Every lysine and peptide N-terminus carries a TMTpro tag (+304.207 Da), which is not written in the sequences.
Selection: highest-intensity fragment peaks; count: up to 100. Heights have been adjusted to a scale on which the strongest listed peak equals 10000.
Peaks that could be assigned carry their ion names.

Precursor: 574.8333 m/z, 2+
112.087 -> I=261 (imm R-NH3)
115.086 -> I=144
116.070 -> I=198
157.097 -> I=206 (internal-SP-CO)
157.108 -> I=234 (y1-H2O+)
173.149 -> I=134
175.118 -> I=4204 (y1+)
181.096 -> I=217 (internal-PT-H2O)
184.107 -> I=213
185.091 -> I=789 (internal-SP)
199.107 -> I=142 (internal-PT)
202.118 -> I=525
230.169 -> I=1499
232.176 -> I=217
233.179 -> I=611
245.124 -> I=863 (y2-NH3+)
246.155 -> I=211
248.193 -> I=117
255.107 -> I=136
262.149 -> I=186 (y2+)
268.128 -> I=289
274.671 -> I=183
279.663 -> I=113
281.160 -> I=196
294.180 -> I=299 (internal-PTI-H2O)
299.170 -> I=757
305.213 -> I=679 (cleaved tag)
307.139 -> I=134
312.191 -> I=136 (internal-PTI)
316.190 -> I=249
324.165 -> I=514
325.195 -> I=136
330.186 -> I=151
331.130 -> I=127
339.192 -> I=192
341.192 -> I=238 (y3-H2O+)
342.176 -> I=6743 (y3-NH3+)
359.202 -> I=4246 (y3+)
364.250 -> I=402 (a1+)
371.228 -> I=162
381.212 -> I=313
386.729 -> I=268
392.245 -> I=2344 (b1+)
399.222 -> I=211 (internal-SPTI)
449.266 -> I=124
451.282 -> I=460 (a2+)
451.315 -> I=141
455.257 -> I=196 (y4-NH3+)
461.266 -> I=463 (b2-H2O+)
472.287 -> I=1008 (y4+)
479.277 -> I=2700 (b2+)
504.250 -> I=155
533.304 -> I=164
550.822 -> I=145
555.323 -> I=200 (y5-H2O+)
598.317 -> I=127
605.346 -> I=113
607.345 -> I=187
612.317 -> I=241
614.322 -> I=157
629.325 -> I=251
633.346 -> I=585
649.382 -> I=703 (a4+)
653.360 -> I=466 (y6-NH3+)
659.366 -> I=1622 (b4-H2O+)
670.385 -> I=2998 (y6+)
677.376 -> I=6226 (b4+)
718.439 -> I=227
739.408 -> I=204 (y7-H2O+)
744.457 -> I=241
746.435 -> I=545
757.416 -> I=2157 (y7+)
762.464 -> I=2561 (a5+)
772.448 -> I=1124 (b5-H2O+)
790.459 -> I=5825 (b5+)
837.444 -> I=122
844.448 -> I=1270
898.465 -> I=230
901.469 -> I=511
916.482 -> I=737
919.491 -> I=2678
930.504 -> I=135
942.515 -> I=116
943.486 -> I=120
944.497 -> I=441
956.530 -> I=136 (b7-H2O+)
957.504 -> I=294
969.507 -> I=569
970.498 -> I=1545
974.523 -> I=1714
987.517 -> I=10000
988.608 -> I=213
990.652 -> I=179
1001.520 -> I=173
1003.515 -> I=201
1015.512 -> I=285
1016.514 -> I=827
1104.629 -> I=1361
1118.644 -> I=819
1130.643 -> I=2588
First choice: SSPTIPSR
Match confidence: confident, 99%
Formula: C43[13C]7H86N12[15N]2O16 | Monoisotopic mass: 1147.6522 Da | Mass error: -0.1 ppm | Explained intensity: 57% | Bond coverage: 6 of 7 | Protein match: Cytochrome b-c1 complex subunit 9 (Uqcr10, Q8R1I1) | Protein's organism: Mus musculus | Stretches of unproven order: P3-T4

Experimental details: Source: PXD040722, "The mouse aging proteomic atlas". Source organism: Mus musculus. Conditions of this sample: strain: C57BL/6J; genotype: wild type; mixed in run: ages 6, 15, 24 and 30 months. Cleaved with trypsin. Which instrument? Orbitrap Fusion Lumos.